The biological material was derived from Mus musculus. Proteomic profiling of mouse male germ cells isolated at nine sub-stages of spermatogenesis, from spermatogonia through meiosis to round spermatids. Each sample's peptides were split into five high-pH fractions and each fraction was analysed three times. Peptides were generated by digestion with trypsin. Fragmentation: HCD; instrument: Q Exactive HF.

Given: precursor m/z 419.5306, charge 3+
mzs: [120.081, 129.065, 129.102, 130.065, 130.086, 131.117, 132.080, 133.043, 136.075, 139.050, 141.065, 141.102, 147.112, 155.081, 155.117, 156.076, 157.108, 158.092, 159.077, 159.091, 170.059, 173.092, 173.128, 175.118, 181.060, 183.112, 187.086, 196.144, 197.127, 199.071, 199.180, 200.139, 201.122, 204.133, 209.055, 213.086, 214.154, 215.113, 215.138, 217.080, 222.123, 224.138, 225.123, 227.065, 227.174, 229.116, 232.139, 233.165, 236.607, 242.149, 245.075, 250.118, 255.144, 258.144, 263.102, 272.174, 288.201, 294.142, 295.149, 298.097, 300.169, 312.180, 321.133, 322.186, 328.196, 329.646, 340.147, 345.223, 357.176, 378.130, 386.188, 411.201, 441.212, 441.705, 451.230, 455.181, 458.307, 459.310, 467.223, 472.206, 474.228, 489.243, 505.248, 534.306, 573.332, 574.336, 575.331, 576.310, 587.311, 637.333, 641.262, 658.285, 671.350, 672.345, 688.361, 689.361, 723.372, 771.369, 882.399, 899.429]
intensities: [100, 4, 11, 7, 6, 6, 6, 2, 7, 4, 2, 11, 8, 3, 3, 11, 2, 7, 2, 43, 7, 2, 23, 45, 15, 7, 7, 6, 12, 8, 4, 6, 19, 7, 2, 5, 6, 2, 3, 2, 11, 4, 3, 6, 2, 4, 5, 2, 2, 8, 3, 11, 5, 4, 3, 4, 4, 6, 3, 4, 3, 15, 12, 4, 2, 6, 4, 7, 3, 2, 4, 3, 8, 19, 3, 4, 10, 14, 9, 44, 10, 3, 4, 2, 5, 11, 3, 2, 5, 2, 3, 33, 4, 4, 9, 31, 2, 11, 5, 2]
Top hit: EDLQLWC(cam)HR
Probability correct: 99%
Chemical formula: C54H81N17O16S
Calculated monoisotopic mass: 1255.5768 Da
Error: -5.4 ppm
Bonds covered: 7 of 8
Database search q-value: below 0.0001
Protein's organism: Mus musculus
Fragment annotation: y1 (175.118) | y3 (472.206) | immonium W (159.091) | y4 (658.285) | y6-NH3²⁺ (441.705) | y2 (312.180) | y4-NH3²⁺ (321.133) | y5 (771.369) | y1-NH3 (158.092) | b2-H2O (227.065) | y4²⁺ (329.646) | y6-NH3 (882.399) | b3-H2O (340.147) | y3-NH3 (455.181) | y5²⁺ (386.188) | b2 (245.075) | DLQ internal (357.176) | y2-NH3 (295.149) | y4-NH3 (641.262) | a2 (217.080) | y3²⁺ (236.607) | y1-H2O (157.108) | immonium C(cam) (133.043) | y6 (899.429)